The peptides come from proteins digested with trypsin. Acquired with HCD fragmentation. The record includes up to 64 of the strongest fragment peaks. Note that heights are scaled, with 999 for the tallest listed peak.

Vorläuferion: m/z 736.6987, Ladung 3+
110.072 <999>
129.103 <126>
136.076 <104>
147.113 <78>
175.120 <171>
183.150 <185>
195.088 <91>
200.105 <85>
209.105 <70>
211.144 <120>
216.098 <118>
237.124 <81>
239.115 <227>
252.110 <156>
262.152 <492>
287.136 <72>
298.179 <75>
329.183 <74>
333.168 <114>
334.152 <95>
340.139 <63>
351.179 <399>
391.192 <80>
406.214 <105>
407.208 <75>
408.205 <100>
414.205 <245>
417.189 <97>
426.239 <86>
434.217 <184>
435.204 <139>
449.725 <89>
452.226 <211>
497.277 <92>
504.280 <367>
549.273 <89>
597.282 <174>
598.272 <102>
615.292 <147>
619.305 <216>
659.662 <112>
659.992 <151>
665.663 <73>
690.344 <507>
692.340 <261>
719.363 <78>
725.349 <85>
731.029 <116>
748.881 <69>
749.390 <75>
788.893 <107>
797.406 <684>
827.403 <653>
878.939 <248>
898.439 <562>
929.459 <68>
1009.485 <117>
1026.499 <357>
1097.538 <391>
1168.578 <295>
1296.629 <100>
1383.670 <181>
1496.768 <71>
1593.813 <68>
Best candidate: VNHTYPLSQAAQAHADLESR - high
PTMs: none | Chemical formula: C94H146N30O32 | Precursor mass error: +1.1 ppm | Share of listed intensity explained: 88% | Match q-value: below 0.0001
Peak assignments:
H immonium 110.072
Y immonium 136.076
y1 175.120
internal PL-CO 183.150
internal QA 200.105
internal AH 209.105
internal PL 211.144
internal SQ 216.098
internal HT 239.115
internal NH 252.110
y2 262.152
internal SQA 287.136
internal PLS 298.179
internal LSQ 329.183
b3-H2O 333.168
b3-NH3 334.152
b3 351.179
y3 391.192
y7++ 414.205
internal PLSQ 426.239
b4-H2O 434.217
b4-NH3 435.204
y8++ 449.725
b4 452.226
internal PLSQA 497.277
y4 504.280
y10++ 549.273
b5-H2O 597.282
b5-NH3 598.272
b5 615.292
y5 619.305
y18+++ 665.663
y6 690.344
y13++ 692.340
prec-NH3+++ 731.029
y14++ 748.881
y15-NH3++ 788.893
y15++ 797.406
y7 827.403
y16++ 878.939
y8 898.439
y17++ 929.459
y9-NH3 1009.485
y9 1026.499
y10 1097.538
y11 1168.578
y12 1296.629
y13 1383.670
y15 1593.813